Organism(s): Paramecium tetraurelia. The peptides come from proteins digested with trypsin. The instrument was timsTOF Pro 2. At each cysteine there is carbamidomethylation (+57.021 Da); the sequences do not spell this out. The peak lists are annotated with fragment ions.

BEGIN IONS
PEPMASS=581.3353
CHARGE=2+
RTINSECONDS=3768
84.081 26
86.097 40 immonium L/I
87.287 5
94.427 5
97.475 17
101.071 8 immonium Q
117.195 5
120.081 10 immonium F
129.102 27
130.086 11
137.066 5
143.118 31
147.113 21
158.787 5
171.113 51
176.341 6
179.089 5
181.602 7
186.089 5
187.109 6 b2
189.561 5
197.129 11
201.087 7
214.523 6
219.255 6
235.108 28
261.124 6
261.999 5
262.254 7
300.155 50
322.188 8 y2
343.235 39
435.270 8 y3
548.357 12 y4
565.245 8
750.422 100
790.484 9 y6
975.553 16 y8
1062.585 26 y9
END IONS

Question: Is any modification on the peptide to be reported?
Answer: No modification to report.

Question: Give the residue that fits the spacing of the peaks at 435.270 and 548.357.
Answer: The interval measures 113.087 and matches leucine or isoleucine (L/I), residue mass 113.084.

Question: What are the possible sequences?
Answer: VSGQELLIFR [99%]